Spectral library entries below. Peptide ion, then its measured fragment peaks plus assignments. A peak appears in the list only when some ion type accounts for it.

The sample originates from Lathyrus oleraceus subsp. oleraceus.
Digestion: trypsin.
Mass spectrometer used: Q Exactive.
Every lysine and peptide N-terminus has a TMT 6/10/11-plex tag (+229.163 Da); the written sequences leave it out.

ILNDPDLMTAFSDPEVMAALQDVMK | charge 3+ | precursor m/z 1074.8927
| 120.081 | 178 | (immonium F)
| 173.092 | 50 | (internal TA)
| 199.108 | 171 | (internal PE-CO)
| 213.087 | 137 | (internal DP)
| 219.112 | 49 | (internal AF)
| 227.103 | 447 | (internal PE)
| 230.170 | 403 | (intact tag)
| 242.149 | 53 | (internal LQ)
| 302.153 | 65 | (internal VMA)
| 315.258 | 93 | (a1)
| 326.171 | 219 | (internal PDL)
| 342.131 | 113 | (internal DPE)
| 343.254 | 223 | (b1)
| 376.276 | 390 | (y1)
| 456.339 | 126 | (b2)
| 507.315 | 327 | (y2)
| 570.383 | 87 | (b3)
| 606.385 | 282 | (y3)
| 685.409 | 969 | (b4)
| 721.412 | 264 | (y4)
| 849.470 | 249 | (y5)
| 897.486 | 999 | (b6)
| 1010.578 | 610 | (b7)
| 1141.614 | 211 | (b8)
Probability correct: 0.99